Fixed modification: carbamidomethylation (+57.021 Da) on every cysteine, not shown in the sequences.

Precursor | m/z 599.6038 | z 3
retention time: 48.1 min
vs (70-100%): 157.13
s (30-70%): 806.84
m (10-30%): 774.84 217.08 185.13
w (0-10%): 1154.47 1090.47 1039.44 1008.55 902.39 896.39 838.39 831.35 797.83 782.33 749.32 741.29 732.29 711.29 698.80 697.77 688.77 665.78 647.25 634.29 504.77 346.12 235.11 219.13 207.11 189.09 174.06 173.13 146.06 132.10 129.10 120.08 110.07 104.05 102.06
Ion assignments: 132.10 = y(1) +I, 219.13 = y(2) +S, 831.35 = y(7), 902.39 = y(8) +A, 1039.44 = y(9) +H, 1154.47 = y(10) +D, 698.80 = y(12)++ +EL, 806.84 = y(14)++ +SE, 185.13 = b(2) +AI, 838.39 = y(8)-CH4SO, 1090.47 = y(10)-CH4SO, 774.84 = y(14)-CH4SO++, 797.83 = y(14)-H2O++, 157.13 = a(2), 189.09 = TS internal, 217.08 = SE internal, 346.12 = SEE internal, 102.06 = imm. E, 104.05 = imm. M, 110.07 = imm. H
Best candidate: AISEELDHALNDM[Oxidation]TSI + a sodium ion in place of a proton (+21.982 Da) (site open)
Chance of being right: 0.90
Competing matches: nothing close
Measured neutral mass: 1795.790 Da

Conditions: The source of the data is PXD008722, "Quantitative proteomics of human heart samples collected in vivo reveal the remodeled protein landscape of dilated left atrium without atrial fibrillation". The sample was prepared from Homo sapiens. The sample: material: right atrium biopsy; clinical group: mitral valve regurgitation; fraction: 8. Enzymatic digestion was performed using trypsin. Acquired on Q Exactive with HCD.